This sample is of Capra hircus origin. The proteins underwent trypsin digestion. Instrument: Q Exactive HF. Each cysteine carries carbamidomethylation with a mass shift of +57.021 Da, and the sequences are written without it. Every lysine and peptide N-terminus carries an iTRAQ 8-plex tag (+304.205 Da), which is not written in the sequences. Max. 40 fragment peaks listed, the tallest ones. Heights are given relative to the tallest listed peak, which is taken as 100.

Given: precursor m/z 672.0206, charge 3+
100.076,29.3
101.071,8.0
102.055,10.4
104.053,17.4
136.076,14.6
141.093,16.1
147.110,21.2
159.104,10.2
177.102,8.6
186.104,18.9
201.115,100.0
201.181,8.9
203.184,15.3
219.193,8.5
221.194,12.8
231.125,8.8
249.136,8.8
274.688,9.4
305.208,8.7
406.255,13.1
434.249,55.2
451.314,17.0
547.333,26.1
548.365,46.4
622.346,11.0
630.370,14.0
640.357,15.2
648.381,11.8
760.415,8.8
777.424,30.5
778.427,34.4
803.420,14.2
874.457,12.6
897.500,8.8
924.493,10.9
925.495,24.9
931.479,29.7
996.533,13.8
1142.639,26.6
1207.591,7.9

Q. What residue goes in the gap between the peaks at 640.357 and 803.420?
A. The interval measures 163.063 and matches tyrosine (Y), residue mass 163.063.

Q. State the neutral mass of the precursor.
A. 2013.040 Da, found by subtracting 1.00728 from the m/z and multiplying the difference by 3.

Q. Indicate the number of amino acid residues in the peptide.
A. Residues: 12.

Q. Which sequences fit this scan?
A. TFSYAGFEMQPK - 0.99

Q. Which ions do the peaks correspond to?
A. Imm-Q = 101.071; Imm-E = 102.055; Imm-M = 104.053; Imm-Y = 136.076; y2++ = 274.688; b1+ = 406.255; y1+ = 451.314; y2+ = 548.365; b3-H2O+ = 622.346; b3+ = 640.357; b4+ = 803.420; b5+ = 874.457; b6+ = 931.479; b8+ = 1207.591